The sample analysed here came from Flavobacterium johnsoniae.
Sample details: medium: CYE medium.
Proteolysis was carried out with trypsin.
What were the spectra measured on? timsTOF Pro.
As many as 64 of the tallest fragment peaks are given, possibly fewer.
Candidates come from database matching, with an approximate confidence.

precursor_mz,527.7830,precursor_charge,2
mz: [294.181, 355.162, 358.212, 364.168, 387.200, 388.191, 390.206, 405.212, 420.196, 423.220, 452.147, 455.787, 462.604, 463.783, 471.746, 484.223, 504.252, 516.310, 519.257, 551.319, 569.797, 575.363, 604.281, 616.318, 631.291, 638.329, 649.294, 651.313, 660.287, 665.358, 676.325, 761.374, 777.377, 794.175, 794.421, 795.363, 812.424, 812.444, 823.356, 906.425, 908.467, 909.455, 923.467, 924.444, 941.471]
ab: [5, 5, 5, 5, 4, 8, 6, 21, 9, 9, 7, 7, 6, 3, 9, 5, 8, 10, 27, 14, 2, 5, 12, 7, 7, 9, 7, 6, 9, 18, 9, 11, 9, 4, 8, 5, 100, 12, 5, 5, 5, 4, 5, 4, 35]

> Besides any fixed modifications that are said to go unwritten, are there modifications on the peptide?
Nope.

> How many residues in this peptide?
A total of 8 residues.

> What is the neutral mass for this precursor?
First m/z − 1.00728, then × 2: 1053.551 Da.

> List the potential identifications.
IEFNKEFK
Reliability: 99%

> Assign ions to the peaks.
y2 (294.181), b3 (390.206), y3-H2O (405.212), y3 (423.220), b4 (504.252), EFNK internal (519.257), y4 (551.319), y5 (665.358), b6 (761.374), y6-H2O (794.421), y6 (812.424), b7 (908.467), y7-H2O (923.467), y7-NH3 (924.444), y7 (941.471)

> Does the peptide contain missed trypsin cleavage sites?
After K5; 1 in total.